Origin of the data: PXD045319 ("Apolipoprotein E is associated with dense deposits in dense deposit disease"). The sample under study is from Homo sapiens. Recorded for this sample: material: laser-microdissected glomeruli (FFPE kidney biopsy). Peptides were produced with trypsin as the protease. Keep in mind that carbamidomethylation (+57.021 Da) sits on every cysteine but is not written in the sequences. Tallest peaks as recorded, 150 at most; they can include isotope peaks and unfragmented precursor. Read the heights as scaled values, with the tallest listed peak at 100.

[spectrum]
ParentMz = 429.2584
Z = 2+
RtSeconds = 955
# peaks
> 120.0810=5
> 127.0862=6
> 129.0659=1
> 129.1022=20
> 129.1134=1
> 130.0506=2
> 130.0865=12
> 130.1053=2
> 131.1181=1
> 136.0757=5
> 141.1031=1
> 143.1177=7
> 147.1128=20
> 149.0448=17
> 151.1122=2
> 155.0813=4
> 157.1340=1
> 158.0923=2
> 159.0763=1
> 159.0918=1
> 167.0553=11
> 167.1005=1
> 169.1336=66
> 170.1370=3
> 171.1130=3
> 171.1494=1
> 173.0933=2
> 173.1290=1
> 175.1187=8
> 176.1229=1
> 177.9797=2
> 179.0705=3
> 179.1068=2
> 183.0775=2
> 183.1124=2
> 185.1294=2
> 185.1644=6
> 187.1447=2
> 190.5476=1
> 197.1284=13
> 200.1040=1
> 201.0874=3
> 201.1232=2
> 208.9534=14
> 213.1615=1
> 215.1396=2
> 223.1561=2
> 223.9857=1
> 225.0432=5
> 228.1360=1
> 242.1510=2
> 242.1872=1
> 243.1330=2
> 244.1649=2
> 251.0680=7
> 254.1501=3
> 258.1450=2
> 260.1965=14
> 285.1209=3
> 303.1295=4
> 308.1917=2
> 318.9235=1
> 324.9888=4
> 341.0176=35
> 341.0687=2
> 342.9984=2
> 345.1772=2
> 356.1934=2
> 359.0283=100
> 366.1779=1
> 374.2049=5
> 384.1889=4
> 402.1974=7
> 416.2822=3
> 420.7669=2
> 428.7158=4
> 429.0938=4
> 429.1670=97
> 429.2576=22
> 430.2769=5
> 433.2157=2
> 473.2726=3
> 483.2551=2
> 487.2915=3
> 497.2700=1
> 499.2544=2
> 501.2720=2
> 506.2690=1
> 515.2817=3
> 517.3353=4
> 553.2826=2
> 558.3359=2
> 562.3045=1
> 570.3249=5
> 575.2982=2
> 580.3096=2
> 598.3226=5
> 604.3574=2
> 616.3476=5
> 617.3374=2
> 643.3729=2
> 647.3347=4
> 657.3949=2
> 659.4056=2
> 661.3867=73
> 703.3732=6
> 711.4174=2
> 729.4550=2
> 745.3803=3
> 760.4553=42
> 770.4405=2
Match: PVGSTGVIK (prob. 90%)
Molecular formula: C38H68N10O12
Monoisotopic mass: 856.5018 Da
Matched intensity: 40%
Neutral mass: 856.502 Da
Residues the ladder does not order: none
Labelled peaks: y1-H2O (129.1022); y1-NH3 (130.0865); y1 (147.1128); a2 (169.1336); a2 isotope (170.1370); b2 (197.1284); y2-H2O (242.1872); b3 (254.1501); int TGV (258.1450); y2 (260.1965); int GSTG (303.1295); int VGST (345.1772); y4 (416.2822); precursor 2+ (429.2576); b6 (499.2544); y5 (517.3353); a7 (570.3249); b7-H2O (580.3096); b7 (598.3226); y7-H2O (643.3729); y7 (661.3867); y8 (760.4553)